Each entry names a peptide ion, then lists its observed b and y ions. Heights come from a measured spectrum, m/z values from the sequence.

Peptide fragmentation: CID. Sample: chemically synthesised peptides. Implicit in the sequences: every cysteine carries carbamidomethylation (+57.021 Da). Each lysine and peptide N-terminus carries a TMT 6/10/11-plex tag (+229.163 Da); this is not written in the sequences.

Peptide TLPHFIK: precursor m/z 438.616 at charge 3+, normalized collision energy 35
```text
318.7177|30 <y3²⁺>
331.2179|20 <b1>
339.7104|999 <b4²⁺>
376.2757|320 <y1>
387.2472|10 <y4²⁺>
413.2447|340 <b5²⁺>
444.3019|250 <b2>
469.7867|80 <b6²⁺>
489.3598|579 <y2>
541.3547|150 <b3>
636.4282|470 <y3>
678.4136|130 <b4>
773.4871|20 <y4>
```

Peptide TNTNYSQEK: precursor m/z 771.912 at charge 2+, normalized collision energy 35
```text
331.2179|281 <b1>
376.2757|539 <y1>
445.2608|146 <b2>
505.3183|348 <y2>
546.3085|292 <b3>
606.8065|67 <y8²⁺>
633.3769|157 <y3>
660.3514|797 <b4>
720.4089|741 <y4>
823.4147|573 <b5>
883.4723|528 <y5>
910.4468|213 <b6>
997.5152|887 <y6>
1038.5054|382 <b7>
1098.5629|494 <y7>
1167.5480|999 <b8>
1212.6058|730 <y8>
```

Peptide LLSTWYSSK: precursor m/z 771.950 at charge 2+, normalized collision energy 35
```text
343.2543|539 <b1>
376.2757|160 <y1>
456.3383|500 <b2>
463.3078|220 <y2>
543.3704|360 <b3>
544.2847|20 <y7²⁺>
550.3398|609 <y3>
600.8267|60 <y8²⁺>
644.4180|350 <b4>
713.4031|869 <y4>
830.4974|330 <b5>
899.4824|729 <y5>
993.5607|360 <b6>
1000.5301|529 <y6>
1080.5928|170 <b7>
1087.5621|999 <y7>
1167.6248|70 <b8>
1200.6462|789 <y8>
```

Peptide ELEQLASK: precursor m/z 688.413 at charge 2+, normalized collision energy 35
```text
359.2128|509 <b1>
376.2757|411 <y1>
463.3078|705 <y2>
472.2969|372 <b2>
534.3448|999 <y3>
601.3395|783 <b3>
647.4290|646 <y4>
729.3980|666 <b4>
775.4875|529 <y5>
842.4821|803 <b5>
904.5301|588 <y6>
913.5192|568 <b6>
1000.5513|255 <b7>
1017.6142|627 <y7>
```

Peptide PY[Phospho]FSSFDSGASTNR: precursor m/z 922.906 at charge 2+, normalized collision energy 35
```text
390.2096|20 <y3>
477.2416|50 <y4>
548.2787|40 <y5>
570.2526|30 <b2>
605.3002|50 <y6>
692.3322|929 <y7>
717.3210|60 <b3>
804.3531|30 <b4>
807.3591|90 <y8>
891.3851|80 <b5>
954.4276|50 <y9>
1038.4535|20 <b6>
1041.4596|80 <y10>
1128.4916|100 <y11>
1153.4805|999 <b7>
1240.5125|40 <b8>
1275.5601|70 <y12>
1297.5339|20 <b9>
1368.5710|110 <b10>
1518.5897|20 <y13>
1670.6937|50 <b13>
```

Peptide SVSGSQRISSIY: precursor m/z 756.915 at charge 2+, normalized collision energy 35
```text
295.1652|30 <y2>
317.2022|220 <b1>
416.2707|210 <b2>
466.2616|320 <b7²⁺>
503.3027|150 <b3>
505.7669|30 <y9²⁺>
522.8036|120 <b8²⁺>
549.2829|80 <y10²⁺>
560.3242|140 <b4>
566.3196|160 <b9²⁺>
609.8356|999 <b10²⁺>
647.3562|120 <b5>
666.3777|969 <b11²⁺>
738.4145|190 <y6>
775.4147|150 <b6>
866.4730|50 <y7>
931.5159|50 <b7>
953.5051|70 <y8>
1010.5266|230 <y9>
1044.6000|30 <b8>
1097.5586|500 <y10>
1131.6320|30 <b9>
1196.6270|270 <y11>
1218.6639|50 <b10>
1331.7480|10 <b11>
```

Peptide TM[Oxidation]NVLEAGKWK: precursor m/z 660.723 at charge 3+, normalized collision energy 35
```text
331.2179|60 <b1>
376.2757|160 <y1>
460.3101|60 <y3²⁺>
478.2533|20 <b2>
488.8208|200 <y4²⁺>
524.3394|999 <y5²⁺>
562.3550|210 <y2>
588.8607|130 <y6²⁺>
592.2962|40 <b3>
645.4027|120 <y7²⁺>
691.3646|90 <b4>
694.9370|80 <y8²⁺>
709.9075|230 <b9²⁺>
751.9584|140 <y9²⁺>
802.9471|160 <b10²⁺>
804.4487|50 <b5>
825.4761|110 <y10²⁺>
919.6129|30 <y3>
933.4913|230 <b6>
976.6344|70 <y4>
1004.5284|40 <b7>
1047.6715|50 <y5>
1061.5498|20 <b8>
1176.7141|30 <y6>
1289.7982|20 <y7>
```